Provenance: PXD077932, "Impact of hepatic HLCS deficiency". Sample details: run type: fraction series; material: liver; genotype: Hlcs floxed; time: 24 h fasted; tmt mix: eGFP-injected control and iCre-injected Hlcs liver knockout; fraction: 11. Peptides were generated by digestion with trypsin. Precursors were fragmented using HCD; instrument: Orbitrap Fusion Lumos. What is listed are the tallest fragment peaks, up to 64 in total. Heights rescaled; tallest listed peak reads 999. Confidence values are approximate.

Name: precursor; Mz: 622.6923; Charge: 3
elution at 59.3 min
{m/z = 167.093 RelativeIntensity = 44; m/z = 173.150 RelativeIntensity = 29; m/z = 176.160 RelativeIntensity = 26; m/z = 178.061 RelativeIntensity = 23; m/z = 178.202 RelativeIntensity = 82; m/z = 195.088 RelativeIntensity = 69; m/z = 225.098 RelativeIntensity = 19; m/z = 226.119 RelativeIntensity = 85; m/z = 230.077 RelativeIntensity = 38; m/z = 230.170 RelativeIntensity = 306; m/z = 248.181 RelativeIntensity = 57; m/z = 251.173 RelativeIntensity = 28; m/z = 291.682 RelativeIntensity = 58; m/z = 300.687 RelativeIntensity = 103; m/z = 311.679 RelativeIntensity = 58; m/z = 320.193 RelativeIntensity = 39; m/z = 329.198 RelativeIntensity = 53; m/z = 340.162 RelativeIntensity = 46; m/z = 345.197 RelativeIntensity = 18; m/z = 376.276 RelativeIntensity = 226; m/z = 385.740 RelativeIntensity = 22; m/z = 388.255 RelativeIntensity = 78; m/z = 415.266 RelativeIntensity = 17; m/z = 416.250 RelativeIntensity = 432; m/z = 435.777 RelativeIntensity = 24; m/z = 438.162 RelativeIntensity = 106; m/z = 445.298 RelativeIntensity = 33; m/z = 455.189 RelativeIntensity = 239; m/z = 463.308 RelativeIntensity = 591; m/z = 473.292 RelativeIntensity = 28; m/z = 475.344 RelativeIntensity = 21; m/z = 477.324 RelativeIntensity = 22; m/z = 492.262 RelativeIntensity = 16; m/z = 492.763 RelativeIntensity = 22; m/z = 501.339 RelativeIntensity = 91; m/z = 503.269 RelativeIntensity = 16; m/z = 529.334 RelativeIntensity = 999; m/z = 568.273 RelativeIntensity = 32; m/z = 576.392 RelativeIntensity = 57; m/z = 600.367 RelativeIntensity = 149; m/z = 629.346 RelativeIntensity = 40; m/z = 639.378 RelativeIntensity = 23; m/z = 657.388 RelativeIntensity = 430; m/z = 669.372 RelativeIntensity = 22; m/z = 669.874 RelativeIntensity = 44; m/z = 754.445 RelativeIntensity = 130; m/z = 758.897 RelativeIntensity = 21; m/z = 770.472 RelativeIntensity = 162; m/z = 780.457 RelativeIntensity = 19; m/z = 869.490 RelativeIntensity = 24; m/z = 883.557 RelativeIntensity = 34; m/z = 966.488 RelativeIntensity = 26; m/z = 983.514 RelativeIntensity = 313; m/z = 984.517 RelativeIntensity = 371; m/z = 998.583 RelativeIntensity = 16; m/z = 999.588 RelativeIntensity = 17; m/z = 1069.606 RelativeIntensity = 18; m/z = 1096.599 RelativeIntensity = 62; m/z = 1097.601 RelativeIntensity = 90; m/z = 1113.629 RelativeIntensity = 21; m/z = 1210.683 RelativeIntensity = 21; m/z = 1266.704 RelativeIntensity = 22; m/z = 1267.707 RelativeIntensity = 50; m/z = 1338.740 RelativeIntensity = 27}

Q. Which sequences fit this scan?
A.
#1 (+229.16)-WIPQNDLLGHSK(+229.16) | 0.99

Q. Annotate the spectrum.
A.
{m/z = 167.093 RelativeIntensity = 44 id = internal-GH-28; m/z = 173.150 RelativeIntensity = 29 id = ?; m/z = 176.160 RelativeIntensity = 26 id = ?; m/z = 178.061 RelativeIntensity = 23 id = ?; m/z = 178.202 RelativeIntensity = 82 id = ?; m/z = 195.088 RelativeIntensity = 69 id = internal-GH; m/z = 225.098 RelativeIntensity = 19 id = internal-HS; m/z = 226.119 RelativeIntensity = 85 id = internal-PQ; m/z = 230.077 RelativeIntensity = 38 id = internal-ND; m/z = 230.170 RelativeIntensity = 306 id = whole tag; m/z = 248.181 RelativeIntensity = 57 id = ?; m/z = 251.173 RelativeIntensity = 28 id = ?; m/z = 291.682 RelativeIntensity = 58 id = y3-18(2+); m/z = 300.687 RelativeIntensity = 103 id = y3(2+); m/z = 311.679 RelativeIntensity = 58 id = ?; m/z = 320.193 RelativeIntensity = 39 id = y4-18(2+); m/z = 329.198 RelativeIntensity = 53 id = y4(2+); m/z = 340.162 RelativeIntensity = 46 id = internal-PQN; m/z = 345.197 RelativeIntensity = 18 id = ?; m/z = 376.276 RelativeIntensity = 226 id = y1; m/z = 385.740 RelativeIntensity = 22 id = y5(2+); m/z = 388.255 RelativeIntensity = 78 id = a1; m/z = 415.266 RelativeIntensity = 17 id = ?; m/z = 416.250 RelativeIntensity = 432 id = b1; m/z = 435.777 RelativeIntensity = 24 id = ?; m/z = 438.162 RelativeIntensity = 106 id = ?; m/z = 445.298 RelativeIntensity = 33 id = y2-18; m/z = 455.189 RelativeIntensity = 239 id = internal-PQND; m/z = 463.308 RelativeIntensity = 591 id = y2; m/z = 473.292 RelativeIntensity = 28 id = ?; m/z = 475.344 RelativeIntensity = 21 id = ?; m/z = 477.324 RelativeIntensity = 22 id = ?; m/z = 492.262 RelativeIntensity = 16 id = ?; m/z = 492.763 RelativeIntensity = 22 id = ?; m/z = 501.339 RelativeIntensity = 91 id = a2; m/z = 503.269 RelativeIntensity = 16 id = ?; m/z = 529.334 RelativeIntensity = 999 id = b2; m/z = 568.273 RelativeIntensity = 32 id = internal-PQNDL; m/z = 576.392 RelativeIntensity = 57 id = ?; m/z = 600.367 RelativeIntensity = 149 id = y3; m/z = 629.346 RelativeIntensity = 40 id = ?; m/z = 639.378 RelativeIntensity = 23 id = y4-18; m/z = 657.388 RelativeIntensity = 430 id = y4; m/z = 669.372 RelativeIntensity = 22 id = y10(2+); m/z = 669.874 RelativeIntensity = 44 id = ?; m/z = 754.445 RelativeIntensity = 130 id = b4; m/z = 758.897 RelativeIntensity = 21 id = ?; m/z = 770.472 RelativeIntensity = 162 id = y5; m/z = 780.457 RelativeIntensity = 19 id = ?; m/z = 869.490 RelativeIntensity = 24 id = ?; m/z = 883.557 RelativeIntensity = 34 id = y6; m/z = 966.488 RelativeIntensity = 26 id = b6-17; m/z = 983.514 RelativeIntensity = 313 id = b6; m/z = 984.517 RelativeIntensity = 371 id = b6 iso1; m/z = 998.583 RelativeIntensity = 16 id = y7; m/z = 999.588 RelativeIntensity = 17 id = y7 iso1; m/z = 1069.606 RelativeIntensity = 18 id = ?; m/z = 1096.599 RelativeIntensity = 62 id = b7; m/z = 1097.601 RelativeIntensity = 90 id = ?; m/z = 1113.629 RelativeIntensity = 21 id = ?; m/z = 1210.683 RelativeIntensity = 21 id = ?; m/z = 1266.704 RelativeIntensity = 22 id = b9; m/z = 1267.707 RelativeIntensity = 50 id = ?; m/z = 1338.740 RelativeIntensity = 27 id = ?}

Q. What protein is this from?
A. UDP-glucuronosyltransferase (Ugt2b34, Q8K154), residues 359 to 370.

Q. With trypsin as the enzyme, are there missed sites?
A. None were missed.

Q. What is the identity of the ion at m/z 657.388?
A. The peak at m/z 657.388 comes from y4, that is, the last 4 residues (GHSK), charge 1+.